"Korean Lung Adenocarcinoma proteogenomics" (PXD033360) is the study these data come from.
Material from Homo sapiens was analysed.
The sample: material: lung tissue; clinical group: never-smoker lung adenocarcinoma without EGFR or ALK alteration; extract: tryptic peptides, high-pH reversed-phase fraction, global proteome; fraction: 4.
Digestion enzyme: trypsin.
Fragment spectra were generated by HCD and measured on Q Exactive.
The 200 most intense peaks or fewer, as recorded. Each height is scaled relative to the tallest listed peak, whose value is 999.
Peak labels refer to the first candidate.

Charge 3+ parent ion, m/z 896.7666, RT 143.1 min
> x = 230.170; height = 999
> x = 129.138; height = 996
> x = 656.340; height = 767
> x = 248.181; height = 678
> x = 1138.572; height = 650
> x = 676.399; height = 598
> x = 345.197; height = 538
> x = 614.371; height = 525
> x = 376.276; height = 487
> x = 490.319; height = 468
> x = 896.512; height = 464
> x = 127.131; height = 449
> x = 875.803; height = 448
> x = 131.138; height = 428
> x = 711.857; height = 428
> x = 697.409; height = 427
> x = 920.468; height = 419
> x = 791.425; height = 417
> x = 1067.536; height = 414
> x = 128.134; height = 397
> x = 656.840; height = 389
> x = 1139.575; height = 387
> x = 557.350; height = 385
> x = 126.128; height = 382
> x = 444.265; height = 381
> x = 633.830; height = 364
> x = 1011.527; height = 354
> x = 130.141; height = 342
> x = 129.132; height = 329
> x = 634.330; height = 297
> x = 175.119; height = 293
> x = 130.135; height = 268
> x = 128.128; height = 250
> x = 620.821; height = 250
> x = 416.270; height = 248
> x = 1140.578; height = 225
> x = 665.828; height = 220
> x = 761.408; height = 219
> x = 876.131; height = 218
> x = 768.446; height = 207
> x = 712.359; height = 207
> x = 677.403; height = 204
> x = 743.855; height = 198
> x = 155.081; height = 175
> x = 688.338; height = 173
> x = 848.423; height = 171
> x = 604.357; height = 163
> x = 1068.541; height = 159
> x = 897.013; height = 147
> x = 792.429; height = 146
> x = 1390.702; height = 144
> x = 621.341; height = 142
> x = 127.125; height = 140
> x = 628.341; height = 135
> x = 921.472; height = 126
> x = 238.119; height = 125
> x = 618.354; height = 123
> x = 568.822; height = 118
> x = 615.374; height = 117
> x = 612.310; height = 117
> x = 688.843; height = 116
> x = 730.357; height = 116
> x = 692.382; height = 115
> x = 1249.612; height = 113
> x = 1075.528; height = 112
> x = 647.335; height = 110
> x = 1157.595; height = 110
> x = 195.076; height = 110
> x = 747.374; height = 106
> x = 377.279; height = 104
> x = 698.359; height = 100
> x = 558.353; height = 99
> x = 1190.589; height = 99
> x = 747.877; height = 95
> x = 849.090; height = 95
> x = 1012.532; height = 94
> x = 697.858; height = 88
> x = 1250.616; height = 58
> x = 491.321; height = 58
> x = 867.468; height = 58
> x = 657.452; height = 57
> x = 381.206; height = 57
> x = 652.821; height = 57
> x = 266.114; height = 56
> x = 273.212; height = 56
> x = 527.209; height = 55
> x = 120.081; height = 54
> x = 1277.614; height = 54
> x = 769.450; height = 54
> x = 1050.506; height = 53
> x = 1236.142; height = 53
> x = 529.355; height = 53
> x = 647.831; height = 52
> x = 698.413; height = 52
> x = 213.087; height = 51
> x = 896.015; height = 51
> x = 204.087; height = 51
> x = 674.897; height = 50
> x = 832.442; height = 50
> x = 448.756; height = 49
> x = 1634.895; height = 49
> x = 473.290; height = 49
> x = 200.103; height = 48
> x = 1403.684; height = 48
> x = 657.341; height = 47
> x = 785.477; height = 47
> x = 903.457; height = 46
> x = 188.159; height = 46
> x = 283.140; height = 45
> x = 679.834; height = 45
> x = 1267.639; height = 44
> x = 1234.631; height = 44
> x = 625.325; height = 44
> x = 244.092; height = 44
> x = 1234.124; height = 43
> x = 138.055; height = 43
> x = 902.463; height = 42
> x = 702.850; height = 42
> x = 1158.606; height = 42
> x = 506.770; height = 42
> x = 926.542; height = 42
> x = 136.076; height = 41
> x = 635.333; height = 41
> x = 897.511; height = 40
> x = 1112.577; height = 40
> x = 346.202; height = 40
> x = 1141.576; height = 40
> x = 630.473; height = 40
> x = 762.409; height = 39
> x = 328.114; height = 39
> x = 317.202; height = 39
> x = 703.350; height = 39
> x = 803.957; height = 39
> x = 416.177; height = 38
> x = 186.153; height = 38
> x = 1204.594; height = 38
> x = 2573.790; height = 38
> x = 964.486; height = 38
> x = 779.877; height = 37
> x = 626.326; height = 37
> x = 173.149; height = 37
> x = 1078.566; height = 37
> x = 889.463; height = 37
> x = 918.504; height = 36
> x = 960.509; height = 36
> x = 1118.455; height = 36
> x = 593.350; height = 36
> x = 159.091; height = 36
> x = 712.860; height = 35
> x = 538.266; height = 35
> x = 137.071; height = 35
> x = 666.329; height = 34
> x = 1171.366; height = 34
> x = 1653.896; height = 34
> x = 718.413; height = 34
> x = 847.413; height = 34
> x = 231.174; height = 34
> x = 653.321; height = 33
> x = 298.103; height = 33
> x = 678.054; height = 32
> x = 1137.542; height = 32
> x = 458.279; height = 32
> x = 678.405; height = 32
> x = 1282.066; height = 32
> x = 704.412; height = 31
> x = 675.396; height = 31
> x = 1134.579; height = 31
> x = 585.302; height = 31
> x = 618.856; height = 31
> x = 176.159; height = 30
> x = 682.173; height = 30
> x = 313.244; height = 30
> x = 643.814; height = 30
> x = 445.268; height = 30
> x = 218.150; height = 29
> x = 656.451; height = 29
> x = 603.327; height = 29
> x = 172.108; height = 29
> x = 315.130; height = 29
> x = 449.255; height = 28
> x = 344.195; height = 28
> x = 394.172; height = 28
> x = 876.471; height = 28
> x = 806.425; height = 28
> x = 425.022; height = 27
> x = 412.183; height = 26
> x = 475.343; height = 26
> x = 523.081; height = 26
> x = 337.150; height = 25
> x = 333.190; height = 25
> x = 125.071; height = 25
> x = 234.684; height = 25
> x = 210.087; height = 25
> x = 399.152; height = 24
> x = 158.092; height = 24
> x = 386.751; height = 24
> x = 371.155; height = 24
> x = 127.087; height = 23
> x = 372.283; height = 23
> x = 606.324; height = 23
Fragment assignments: 230.17 -> whole tag, 129.14 -> reporter ion, 1138.57 -> y7, 676.40 -> y3, 345.20 -> b1, 614.37 -> b4, 376.28 -> y1, 490.32 -> y2, 127.13 -> reporter ion, 131.14 -> reporter ion, 697.41 -> b5-CH4SO, 920.47 -> y5, 791.43 -> y4, 1067.54 -> y6, 128.13 -> reporter ion, 1139.58 -> y7 isotope, 557.35 -> b3, 126.13 -> reporter ion, 444.27 -> b2, 1011.53 -> b8-CH4SO, 130.14 -> reporter ion, 129.13 -> reporter ion, 130.14 -> reporter ion, 128.13 -> reporter ion, 416.27 -> a2, 1140.58 -> b9-CH4SO, 761.41 -> b5, 768.45 -> b6-CH4SO, 677.40 -> y3 isotope, 1068.54 -> y6 isotope, 792.43 -> y4 isotope, 127.13 -> reporter ion, 921.47 -> y5 isotope, 615.37 -> b4 isotope, 1249.61 -> y8-NH3, 1075.53 -> b8, 377.28 -> y1 isotope, 558.35 -> b3 isotope, 1012.53 -> b8-CH4SO isotope, 1250.62 -> y8-NH3 isotope, 491.32 -> y2 isotope, 120.08 -> immonium F, 769.45 -> b6-CH4SO isotope, 1050.51 -> y6-NH3, 529.36 -> a3, 698.41 -> b5-CH4SO isotope, 832.44 -> b6, 473.29 -> y2-NH3, 200.10 -> AQ internal, 244.09 -> QD internal, 902.46 -> y5-H2O, 346.20 -> b1 isotope, 1141.58 -> b9-CH4SO isotope, 762.41 -> b5 isotope, 317.20 -> a1, 960.51 -> b7, 159.09 -> immonium W, 231.17 -> whole tag isotope, 678.41 -> y3 2nd isotope, 445.27 -> b2 isotope, 172.11 -> AQ-CO internal, 315.13 -> AQD internal
Peptide call: [TMT6plex]-DVLGM[Oxidation]AQDEM[Oxidation]AQAFEDWNK[TMT6plex], probability 90%
Theoretical neutral mass: 2687.2613 Da | Mass error: +6.2 ppm | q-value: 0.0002 | Protein match: 6-phosphogluconate dehydrogenase, decarboxylating (PGD, P52209) | Protein positions: 207-225 | Taxon: Homo sapiens | Order not fixed by the main ion series: E9-Q12